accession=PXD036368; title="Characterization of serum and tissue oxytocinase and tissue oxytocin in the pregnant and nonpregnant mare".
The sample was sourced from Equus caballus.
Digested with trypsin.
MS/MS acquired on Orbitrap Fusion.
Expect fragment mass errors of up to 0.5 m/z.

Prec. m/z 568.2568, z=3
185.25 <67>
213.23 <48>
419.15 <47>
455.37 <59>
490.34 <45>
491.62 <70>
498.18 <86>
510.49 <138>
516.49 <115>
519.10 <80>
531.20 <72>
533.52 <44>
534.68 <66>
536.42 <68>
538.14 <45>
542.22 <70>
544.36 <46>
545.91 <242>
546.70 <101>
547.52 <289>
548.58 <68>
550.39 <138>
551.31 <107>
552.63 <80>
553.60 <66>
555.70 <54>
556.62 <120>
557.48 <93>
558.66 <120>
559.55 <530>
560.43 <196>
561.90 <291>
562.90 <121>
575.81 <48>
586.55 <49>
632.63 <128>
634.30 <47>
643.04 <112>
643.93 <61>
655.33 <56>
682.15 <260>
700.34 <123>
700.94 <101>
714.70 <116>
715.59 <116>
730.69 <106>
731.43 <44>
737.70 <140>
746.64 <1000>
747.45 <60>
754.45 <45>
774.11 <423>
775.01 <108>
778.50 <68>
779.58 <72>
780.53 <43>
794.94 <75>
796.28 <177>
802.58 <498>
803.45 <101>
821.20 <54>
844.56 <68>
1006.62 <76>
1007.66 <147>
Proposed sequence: VGFDSESAGVDEPEHK 99%
Mods: none
Elemental formula: C72H107N19O29
Theoretical neutral mass: 1701.7482 Da
Intensity explained: 19%
Backbone bonds with an ion: 6 of 15
Protein match: Cation-independent mannose-6-phosphate receptor (IGF2R, F6VWA8)
Location: 2261-2276
Species: Equus caballus
Assigned peaks:
419.15	b4
510.49	y4 or y14-H2O(3+)
516.49	y14(3+)
534.68	y10(2+)
643.04	y12(2+)
700.34	y13(2+)
754.45	y6
774.11	y14(2+)
802.58	y15(2+)